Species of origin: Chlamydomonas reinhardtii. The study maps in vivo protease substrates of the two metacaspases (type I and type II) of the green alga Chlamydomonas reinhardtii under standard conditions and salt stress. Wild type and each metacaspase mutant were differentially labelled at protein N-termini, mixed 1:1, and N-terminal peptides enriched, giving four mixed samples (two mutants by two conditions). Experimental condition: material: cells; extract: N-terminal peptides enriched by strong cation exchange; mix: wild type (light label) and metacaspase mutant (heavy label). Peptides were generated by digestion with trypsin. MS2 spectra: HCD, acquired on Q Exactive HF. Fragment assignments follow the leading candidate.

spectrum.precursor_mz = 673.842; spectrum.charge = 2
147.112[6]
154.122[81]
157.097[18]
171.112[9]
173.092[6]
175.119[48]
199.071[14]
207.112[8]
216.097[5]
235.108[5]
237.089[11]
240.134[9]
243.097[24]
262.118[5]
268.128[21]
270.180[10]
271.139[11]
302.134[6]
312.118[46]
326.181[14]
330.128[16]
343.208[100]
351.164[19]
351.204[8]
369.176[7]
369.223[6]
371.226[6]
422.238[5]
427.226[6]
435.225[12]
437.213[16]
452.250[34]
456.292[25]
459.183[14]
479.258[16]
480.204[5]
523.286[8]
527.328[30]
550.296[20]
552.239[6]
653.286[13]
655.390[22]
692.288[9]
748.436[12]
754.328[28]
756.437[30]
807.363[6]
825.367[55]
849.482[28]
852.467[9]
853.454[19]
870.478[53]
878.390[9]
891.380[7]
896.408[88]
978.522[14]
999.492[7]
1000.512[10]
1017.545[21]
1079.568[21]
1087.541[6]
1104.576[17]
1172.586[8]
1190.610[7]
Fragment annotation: y1 (175.12) | int SF-CO (207.11) | int NT (216.10) | int SF (235.11) | b2 (243.10) | int FN (262.12) | a3 (302.13) | b3-H2O (312.12) | y3-NH3 (326.18) | b3 (330.13) | y3 (343.21) | y8-NH3^2 (427.23) | y4 (456.29) | b4-H2O (459.18) | y5 (527.33) | y6 (655.39) | b6 (692.29) | y7 (756.44) | y8-H2O (852.47) | y8-NH3 (853.45) | y8 (870.48) | b8 (891.38) | y9-NH3 (1000.51) | y9 (1017.55) | y10-NH3 (1087.54) | y10 (1104.58)
What it could be:
1. [Acetyl]-AESFNTQALPAR (99%)
Modified residues: acetylation on the N-terminus; Elemental formula: C58H91N17O20; Share of listed intensity explained: 46%; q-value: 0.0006; Protein's organism: Chlamydomonas reinhardtii; Neutral mass: 1345.669 Da